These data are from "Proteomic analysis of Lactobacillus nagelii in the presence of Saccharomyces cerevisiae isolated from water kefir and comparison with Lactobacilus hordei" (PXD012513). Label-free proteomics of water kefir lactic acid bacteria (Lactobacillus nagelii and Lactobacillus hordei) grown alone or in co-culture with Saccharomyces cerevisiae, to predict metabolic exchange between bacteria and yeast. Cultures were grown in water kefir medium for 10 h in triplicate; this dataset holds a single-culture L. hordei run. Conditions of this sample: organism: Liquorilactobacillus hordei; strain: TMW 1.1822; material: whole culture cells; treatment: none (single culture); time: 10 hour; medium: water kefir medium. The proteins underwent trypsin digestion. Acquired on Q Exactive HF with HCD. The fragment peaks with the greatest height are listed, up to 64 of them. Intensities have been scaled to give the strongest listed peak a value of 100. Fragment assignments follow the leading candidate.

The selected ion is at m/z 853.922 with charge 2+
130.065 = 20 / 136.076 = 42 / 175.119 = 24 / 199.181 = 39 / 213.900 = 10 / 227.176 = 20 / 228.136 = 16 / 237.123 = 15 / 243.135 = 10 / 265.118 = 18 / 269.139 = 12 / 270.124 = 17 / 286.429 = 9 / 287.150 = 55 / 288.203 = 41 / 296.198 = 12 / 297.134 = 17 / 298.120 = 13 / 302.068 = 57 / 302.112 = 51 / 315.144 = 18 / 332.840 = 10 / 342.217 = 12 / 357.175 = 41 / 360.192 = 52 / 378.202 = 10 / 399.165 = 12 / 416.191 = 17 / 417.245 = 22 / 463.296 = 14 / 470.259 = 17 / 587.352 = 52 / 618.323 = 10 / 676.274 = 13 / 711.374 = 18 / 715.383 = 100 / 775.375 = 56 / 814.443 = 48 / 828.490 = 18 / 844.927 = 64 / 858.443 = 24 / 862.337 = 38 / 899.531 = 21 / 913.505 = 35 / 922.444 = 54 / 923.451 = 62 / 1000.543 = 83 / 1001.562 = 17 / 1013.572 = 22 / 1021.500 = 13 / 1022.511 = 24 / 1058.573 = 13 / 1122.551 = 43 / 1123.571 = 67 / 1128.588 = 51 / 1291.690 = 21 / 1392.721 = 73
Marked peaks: 175.119 is y1, 288.203 is y2, 417.245 is y3, 587.352 is y5, 828.490 is y7, 899.531 is y8, 1013.572 is y9, 1128.588 is y10, 1392.721 is y12, 315.144 is b2, 416.191 is b3, 297.134 is b2-H2O, 298.120 is b2-NH3, 399.165 is b3-NH3, 676.274 is b5-H2O, 862.337 is b7-NH3, 287.150 is a2, 844.927 is precursor-H2O 2+, 136.076 is Y immonium
Possible identities:
1. QWTYDNAIQGLEIR: 0.90
Modifications: none
Monoisotopic mass: 1705.8424 Da
Share of listed intensity explained: 35%
Bonds covered: 10 of 13
Protein: Filamentation induced by cAMP protein fic (BSQ50_12140, A0A3S6R3M4)
Protein's organism: Liquorilactobacillus nagelii
Neutral mass: 1705.829 Da
Order not fixed by the main ion series: Q1-W2, I8-Q9, G10-L11